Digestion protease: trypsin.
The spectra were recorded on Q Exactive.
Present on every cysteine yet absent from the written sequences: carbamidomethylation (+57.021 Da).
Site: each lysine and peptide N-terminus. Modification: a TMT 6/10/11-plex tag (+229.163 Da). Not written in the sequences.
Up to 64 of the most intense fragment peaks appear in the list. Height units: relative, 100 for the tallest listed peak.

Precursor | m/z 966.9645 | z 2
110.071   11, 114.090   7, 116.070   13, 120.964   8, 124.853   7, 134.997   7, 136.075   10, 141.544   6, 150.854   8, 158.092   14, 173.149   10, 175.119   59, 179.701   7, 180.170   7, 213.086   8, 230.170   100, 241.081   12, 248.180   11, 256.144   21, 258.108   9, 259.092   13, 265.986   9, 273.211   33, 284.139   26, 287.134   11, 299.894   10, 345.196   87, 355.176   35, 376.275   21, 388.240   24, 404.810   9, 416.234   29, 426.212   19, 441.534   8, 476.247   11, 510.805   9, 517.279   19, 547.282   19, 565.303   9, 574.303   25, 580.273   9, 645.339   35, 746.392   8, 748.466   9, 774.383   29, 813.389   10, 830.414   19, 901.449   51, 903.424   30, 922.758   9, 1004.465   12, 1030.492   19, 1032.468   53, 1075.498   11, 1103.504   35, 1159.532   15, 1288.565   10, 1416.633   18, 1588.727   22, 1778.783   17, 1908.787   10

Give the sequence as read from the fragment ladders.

Precursor m/z 966.9645, charge 2+, neutral mass 1931.914 Da.

y ions: C-terminus first, starting mass water plus a proton (19.018):
y1 175.119: +156.101 = R
y 476.247: +301.128 = a gap (residues unknown)
y 547.282: +71.035 = A
y 830.414: +283.132 = maybe P + W; order not shown
y 901.449: +71.035 = A
y 1030.492: +129.043 = E
y 1159.532: +129.040 = E
y 1416.633: +257.101 = maybe A + W, or C(+57.02) + P, or E + Q; order not shown
y 1588.727: +172.094 = maybe A + T; order not shown
From the last y ion to the whole peptide (MH+): 344.19 = D with the terminal +229.16

Reading the b ions from the N-terminus, with a proton (1.007) as the start:
b1 345.196: +344.189 = D with the terminal +229.16
b2 416.234: +71.038 = A
b3 517.279: +101.045 = T
b4 574.303: +57.024 = G
b5 645.339: +71.036 = A
b6 774.383: +129.044 = E
b7 903.424: +129.041 = E
b8 1032.468: +129.044 = E
b9 1103.504: +71.036 = A

Reading, N- to C-terminus: DATGAEEEA[283.132 Da]A[301.128 Da]R (unresolved stretches are given as masses).

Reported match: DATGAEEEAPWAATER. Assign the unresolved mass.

- PW: calculated 283.132, observed 283.132
- ATE: calculated 301.127, observed 301.128
Peptide mass: 1931.906 Da (calculated).

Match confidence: near certain, 99%
Peak labels: 175.119 is y1, 476.247 is y4, 547.282 is y5, 830.414 is y7, 901.449 is y8, 1030.492 is y9, 1159.532 is y10, 580.273 is y10++, 1416.633 is y13, 1588.727 is y15, 345.196 is b1, 416.234 is b2, 517.279 is b3, 574.303 is b4, 645.339 is b5, 774.383 is b6, 903.424 is b7, 1032.468 is b8, 1103.504 is b9, 158.092 is y1-NH3, 287.134 is y2-NH3, 813.389 is y7-NH3, 388.240 is a2, 746.392 is a6, 1004.465 is a8, 241.081 is int(EE-H2O), 256.144 is int(PW-CO), 258.108 is int(GAE), 259.092 is int(EE), 284.139 is int(PW), 355.176 is int(APW), 426.212 is int(APWA), 230.170 is whole tag